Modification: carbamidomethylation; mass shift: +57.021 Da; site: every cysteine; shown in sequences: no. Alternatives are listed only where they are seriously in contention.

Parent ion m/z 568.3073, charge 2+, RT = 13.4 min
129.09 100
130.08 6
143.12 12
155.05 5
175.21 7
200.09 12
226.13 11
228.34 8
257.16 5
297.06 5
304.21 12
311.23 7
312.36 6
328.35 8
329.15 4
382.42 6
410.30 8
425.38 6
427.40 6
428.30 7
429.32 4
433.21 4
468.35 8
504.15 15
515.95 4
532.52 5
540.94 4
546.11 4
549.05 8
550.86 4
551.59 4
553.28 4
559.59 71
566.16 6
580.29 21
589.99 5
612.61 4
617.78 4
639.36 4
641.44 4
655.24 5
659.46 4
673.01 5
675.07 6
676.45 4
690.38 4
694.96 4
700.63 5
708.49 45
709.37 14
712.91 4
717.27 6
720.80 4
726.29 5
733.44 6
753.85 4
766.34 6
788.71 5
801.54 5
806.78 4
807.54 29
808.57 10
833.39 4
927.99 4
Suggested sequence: EAKVKFEER (99%)
Elemental formula: C50H82N14O16; Cleavages seen: 8 of 8; Organism: Homo sapiens; Residues whose order the peaks leave open: none
Peak labels:
  175.21 y_1
  304.21 y_2
  311.23 b_3-18
  410.30 b_4-18
  428.30 b_4
  433.21 y_3
  468.35 y_7^2
  504.15 y_8^2
  559.59 precursor-18^2
  580.29 y_4
  690.38 y_5-18
  708.49 y_5
  709.37 y_5 isotope
  807.54 y_6
  808.57 y_6 isotope

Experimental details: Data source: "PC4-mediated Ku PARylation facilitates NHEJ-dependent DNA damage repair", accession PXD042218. The sample derives from Homo sapiens. Recorded for this sample: strain: Huh7; material: cell lysate; treatment: immunoprecipitation with anti-PC4 antibody; extract: anti-PC4 immunoprecipitate. Proteolytic enzyme: trypsin. Tandem mass spectra were obtained on Orbitrap Fusion by means of HCD fragmentation. Fragment m/z values are accurate only to about 0.5.